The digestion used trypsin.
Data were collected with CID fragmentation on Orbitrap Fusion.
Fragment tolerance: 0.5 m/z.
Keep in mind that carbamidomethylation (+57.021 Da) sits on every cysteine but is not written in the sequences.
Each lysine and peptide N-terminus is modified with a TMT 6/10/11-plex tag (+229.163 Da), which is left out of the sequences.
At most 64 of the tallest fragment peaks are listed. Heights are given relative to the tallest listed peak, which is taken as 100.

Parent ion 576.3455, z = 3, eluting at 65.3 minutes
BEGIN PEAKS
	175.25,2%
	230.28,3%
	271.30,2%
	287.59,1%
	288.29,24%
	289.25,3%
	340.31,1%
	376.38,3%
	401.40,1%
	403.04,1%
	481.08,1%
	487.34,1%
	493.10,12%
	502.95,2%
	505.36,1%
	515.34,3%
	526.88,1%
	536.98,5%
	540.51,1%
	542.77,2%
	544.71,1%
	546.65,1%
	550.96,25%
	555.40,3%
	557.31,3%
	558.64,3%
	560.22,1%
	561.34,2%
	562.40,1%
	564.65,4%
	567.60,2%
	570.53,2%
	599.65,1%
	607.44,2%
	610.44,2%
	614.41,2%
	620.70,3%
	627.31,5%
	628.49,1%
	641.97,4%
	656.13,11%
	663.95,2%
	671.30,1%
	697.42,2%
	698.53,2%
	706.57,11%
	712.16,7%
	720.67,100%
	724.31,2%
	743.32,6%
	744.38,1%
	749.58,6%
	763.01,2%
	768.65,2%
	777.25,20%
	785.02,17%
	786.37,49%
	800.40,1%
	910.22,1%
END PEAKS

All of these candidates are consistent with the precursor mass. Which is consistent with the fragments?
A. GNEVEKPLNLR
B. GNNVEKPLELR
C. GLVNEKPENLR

GNNVEKPLELR, choice B. The b and y ions that match come to 10 for A, 16 for B and 9 for C.

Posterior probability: 99%
Fragment matches: y2 (288.29) | y5 (627.31) | y6^2 (493.10) | y7^2 (557.31) | b3 (515.34) | b5 (743.32) | b6^2 (550.96) | b8^2 (656.13) | b9^2 (720.67) | b10^2 (777.25) | y5 M+1 (628.49) | b5 M+1 (744.38)